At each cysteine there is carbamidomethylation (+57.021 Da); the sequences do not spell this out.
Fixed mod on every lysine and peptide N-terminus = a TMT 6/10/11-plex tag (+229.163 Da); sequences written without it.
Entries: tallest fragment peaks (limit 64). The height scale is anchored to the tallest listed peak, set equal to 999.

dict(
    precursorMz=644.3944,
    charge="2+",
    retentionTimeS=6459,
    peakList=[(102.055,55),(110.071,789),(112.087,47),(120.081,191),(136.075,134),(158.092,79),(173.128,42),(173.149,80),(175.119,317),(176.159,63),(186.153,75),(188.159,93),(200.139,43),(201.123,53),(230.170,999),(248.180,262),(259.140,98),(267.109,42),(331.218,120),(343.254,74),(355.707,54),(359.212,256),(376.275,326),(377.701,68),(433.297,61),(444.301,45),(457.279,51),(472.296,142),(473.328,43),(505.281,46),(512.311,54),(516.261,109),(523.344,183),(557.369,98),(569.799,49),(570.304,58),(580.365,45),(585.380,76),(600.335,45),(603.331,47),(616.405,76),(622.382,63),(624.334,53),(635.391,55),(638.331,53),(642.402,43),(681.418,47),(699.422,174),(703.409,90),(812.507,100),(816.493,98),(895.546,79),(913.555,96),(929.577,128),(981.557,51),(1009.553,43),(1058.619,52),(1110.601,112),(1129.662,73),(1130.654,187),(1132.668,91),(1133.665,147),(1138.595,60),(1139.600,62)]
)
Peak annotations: imm E 102.055, imm R-NH3 112.087, y1-NH3 158.092, y1 175.119, cleaved tag 230.170, y2-NH3 259.140, a1 331.218, b1 359.212, a2 444.301, b2 472.296, b3 585.380, precursor-H2O²⁺ 635.391, b4 642.402, b5-H2O 681.418, b5 699.422, y7 703.409, b6 812.507, y8 816.493, b7-H2O 895.546, b7 913.555, y9 929.577
Likeliest peptide: EILGGLTVTR, probability 99%
Modifications: only the fixed ones | Monoisotopic mass: 1286.7761 Da | Precursor mass error: -1.4 ppm | Intensity explained: 42% | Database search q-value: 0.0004 | Protein: Far upstream element (FUSE) binding protein 3 (Fubp3, Q3TIX6) | Protein positions: 328-337 | Organism: Mus musculus | Order taken from the database: V8-T9

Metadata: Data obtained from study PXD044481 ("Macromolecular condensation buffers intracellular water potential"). This sample is of Mus musculus origin. Protein digestion was performed with trypsin. MS instrument: Q Exactive | fragmentation: HCD.